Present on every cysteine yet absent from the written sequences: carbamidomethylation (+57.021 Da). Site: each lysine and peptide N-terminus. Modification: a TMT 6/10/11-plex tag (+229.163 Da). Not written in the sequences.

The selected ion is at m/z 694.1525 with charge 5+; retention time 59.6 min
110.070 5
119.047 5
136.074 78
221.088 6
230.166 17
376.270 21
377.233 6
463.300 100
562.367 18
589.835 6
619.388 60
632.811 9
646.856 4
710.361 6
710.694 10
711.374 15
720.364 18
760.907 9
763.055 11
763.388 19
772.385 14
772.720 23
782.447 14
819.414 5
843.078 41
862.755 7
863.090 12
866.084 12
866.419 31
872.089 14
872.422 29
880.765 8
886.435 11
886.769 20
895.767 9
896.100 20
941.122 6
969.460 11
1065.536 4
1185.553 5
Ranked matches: {"FVEDTKNEVHEREGWPDSAYGVSK": "99%"}
Chemical formula: C146[13C]12H239N36[15N]3O48
Mass error: -14.8 ppm
Intensity explained: 75%
Stretches of unproven order: V2-D4, T5-K6, H10-G14, P16-D17
What each peak is: 376.27 = y1+, 463.30 = y2+, 562.37 = y3+, 619.39 = y4+, 782.45 = y5+, 377.23 = b1+, 720.36 = b4+, 589.84 = b6++, 646.86 = b7++, 711.37 = b8++, 760.91 = b9++, 710.36 = b14+++, 772.39 = b15+++, 843.08 = b17+++, 872.09 = b18+++, 895.77 = b19+++, 221.09 = internal YG, 110.07 = immonium H, 136.07 = immonium Y, 230.17 = cleaved tag, 710.69 = b14+++ isotope, 772.72 = b15+++ isotope, 872.42 = b18+++ isotope, 896.10 = b19+++ isotope

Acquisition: The specimen is from Mus musculus. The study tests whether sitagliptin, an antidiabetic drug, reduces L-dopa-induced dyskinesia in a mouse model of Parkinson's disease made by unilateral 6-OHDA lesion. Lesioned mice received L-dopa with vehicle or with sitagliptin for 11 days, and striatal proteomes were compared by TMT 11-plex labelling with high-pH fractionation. Sample details: run type: fraction series; material: striatum; mixed conditions: vehicle + L-dopa and sitagliptin + L-dopa; fraction: fraction 03. Enzyme: trypsin. Fragmentation by HCD; spectra measured on Orbitrap Exploris 240.